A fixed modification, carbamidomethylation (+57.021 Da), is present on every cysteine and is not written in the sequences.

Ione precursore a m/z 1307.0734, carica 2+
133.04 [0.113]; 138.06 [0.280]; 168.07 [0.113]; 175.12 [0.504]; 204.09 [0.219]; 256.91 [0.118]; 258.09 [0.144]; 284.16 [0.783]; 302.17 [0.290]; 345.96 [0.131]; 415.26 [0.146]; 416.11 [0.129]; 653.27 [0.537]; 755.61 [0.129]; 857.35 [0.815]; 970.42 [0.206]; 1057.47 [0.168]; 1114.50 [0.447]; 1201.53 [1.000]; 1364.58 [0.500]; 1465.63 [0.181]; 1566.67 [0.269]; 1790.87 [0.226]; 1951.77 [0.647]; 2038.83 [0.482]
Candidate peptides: {"TSLLCSPCQTTYSGSLGFGSSSCR": "99%"}
Modifications: only the fixed ones; Elemental formula: C106H169N31O40S3; Calculated mass: 2612.1305 Da; Share of listed intensity explained: 69%; Bond coverage: 11 of 23; Protein: Keratin-associated protein 13-1 (KRTAP13-1, Q8IUC0); Protein's organism: Homo sapiens; Measured neutral mass: 2612.132 Da
Ion assignments: 175.12 -> y1; 653.27 -> y6; 857.35 -> y8; 1057.47 -> y10; 1114.50 -> y11; 1201.53 -> y12; 1364.58 -> y13; 1465.63 -> y14; 1566.67 -> y15; 302.17 -> b3; 415.26 -> b4; 284.16 -> b3-H2O; 258.09 -> internal PC; 133.04 -> immonium C(cam)

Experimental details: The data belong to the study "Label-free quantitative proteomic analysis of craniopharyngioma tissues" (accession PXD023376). Sample origin: Homo sapiens. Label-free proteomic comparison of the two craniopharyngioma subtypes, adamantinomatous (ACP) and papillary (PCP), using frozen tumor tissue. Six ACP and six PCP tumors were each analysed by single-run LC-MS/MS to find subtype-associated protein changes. Sample conditions: material: tumor tissue; clinical group: adamantinomatous craniopharyngioma. Digestion of the proteins employed trypsin. The fragmentation method was HCD, and the measurements were made on Q Exactive Plus.